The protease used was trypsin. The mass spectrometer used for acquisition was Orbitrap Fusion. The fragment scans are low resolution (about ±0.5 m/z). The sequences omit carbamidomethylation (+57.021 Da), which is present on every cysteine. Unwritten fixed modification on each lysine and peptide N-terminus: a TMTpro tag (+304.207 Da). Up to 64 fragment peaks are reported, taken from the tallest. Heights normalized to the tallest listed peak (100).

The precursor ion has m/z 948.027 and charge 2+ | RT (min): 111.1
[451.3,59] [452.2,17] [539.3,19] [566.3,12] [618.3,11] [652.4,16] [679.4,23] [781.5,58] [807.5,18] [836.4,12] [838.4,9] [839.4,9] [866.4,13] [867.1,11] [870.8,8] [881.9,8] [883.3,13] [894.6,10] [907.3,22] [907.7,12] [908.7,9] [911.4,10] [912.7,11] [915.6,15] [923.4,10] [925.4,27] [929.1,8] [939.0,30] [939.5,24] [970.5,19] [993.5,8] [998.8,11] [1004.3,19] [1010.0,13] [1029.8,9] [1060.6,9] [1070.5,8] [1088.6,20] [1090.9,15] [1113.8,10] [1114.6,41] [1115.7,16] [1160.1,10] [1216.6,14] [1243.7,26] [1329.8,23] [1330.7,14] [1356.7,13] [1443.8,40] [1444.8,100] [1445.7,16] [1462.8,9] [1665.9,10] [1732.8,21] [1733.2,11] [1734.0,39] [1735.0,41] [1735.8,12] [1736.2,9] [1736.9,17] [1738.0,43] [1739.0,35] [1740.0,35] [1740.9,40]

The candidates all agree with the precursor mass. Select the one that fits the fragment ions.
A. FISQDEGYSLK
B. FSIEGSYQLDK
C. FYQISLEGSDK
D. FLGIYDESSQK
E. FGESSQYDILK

Answer: B

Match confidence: 99%
Fragment matches: 451.3: y1, 539.3: b2, 566.3: y2, 652.4: b3, 679.4: y3, 781.5: b4, 807.5: y4, 838.4: b5, 925.4: b6, 939.0: precursor-H2O^2, 970.5: y5, 1070.5: b7-H2O, 1088.6: b7, 1114.6: y7, 1115.7: y7 13C, 1216.6: b8, 1243.7: y8, 1329.8: b9, 1330.7: b9 13C, 1356.7: y9, 1443.8: y10, 1444.8: b10, 1445.7: b10 13C